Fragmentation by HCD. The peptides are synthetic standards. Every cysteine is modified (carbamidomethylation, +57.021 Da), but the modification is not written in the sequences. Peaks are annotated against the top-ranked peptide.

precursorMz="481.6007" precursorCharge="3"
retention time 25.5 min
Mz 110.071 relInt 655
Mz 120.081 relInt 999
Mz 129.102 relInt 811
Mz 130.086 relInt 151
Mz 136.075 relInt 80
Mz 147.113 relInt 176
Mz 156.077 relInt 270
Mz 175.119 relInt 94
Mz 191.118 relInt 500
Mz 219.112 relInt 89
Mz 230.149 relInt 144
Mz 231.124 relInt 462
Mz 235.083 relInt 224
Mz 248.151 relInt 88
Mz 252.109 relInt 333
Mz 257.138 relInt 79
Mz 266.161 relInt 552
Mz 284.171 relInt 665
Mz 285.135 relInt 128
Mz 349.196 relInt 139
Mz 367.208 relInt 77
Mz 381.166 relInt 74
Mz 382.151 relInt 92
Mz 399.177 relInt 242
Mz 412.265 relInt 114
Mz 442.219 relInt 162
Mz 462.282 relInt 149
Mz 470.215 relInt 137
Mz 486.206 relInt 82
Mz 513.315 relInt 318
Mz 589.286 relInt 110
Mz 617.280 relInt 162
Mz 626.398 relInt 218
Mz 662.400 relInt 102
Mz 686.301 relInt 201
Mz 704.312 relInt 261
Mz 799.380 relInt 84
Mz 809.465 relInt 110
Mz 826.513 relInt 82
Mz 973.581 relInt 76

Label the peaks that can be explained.
147.113,y1
284.171,y2
412.265,y3
513.315,y4
626.398,y5
826.513,y7
973.581,y8
219.112,b2
470.215,b4
617.280,b5
704.312,b6
129.102,y1-H2O
130.086,y1-NH3
266.161,y2-H2O
686.301,b6-H2O
799.380,b7-H2O
191.118,a2
442.219,a4
589.286,a5
230.149,internal TK
252.109,internal NH
257.138,internal HF-CO
285.135,internal HF
349.196,internal TKH-H2O
367.208,internal TKH
399.177,internal FNH
486.206,internal NHFS
110.071,imm. H
120.081,imm. F

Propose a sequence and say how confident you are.
1) AFNHFSILTKHK (prob. 99%)

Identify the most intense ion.
m/z 120.081 = imm. F; the immonium ion of phenylalanine.

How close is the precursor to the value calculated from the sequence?
Using the theoretical m/z of 481.6016, one obtains an error of -1.9 ppm.